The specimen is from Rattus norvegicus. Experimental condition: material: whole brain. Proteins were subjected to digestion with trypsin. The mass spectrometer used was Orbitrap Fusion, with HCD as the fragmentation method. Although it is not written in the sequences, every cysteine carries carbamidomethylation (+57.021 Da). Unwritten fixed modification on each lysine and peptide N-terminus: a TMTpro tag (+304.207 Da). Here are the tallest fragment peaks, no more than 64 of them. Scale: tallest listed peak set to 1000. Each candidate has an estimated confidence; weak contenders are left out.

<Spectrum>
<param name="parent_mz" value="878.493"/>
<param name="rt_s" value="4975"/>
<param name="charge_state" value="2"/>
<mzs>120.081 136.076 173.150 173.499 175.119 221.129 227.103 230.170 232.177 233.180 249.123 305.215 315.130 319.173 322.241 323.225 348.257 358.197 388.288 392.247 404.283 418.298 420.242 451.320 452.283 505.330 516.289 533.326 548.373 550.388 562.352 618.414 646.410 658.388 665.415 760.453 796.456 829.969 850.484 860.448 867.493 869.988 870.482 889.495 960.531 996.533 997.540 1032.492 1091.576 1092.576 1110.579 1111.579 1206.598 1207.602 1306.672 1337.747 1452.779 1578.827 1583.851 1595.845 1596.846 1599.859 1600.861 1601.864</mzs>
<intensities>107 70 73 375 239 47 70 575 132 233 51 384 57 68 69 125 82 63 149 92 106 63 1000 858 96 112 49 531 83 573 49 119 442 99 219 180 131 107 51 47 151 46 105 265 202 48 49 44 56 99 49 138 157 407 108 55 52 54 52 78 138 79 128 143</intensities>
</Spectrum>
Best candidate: DLINEAMDVK
Conf.: very high
Other contenders: none found
PTMs: only the fixed ones | Formula: C64[13C]14H132N14[15N]4O24S | Theoretical neutral mass: 1754.9734 Da | Cleavages seen: 9 of 9 | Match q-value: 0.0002 | Protein's organism: Rattus norvegicus
Explained peaks: 420.242 b1, 451.320 y1, 550.388 y2, 533.326 b2, 646.410 b3, 305.215 intact tag, 889.495 b5, 665.415 y3, 960.531 b6, 760.453 b4, 1206.598 b8, 867.493 y5, 796.456 y4, 618.414 a3, 505.330 a2, 1092.576 y7-H2O, 392.247 a1, 315.130 internal NEA, 1091.576 b7, 997.540 y6 isotope, 1110.579 y7, 996.533 y6, 869.988 precursor-NH3++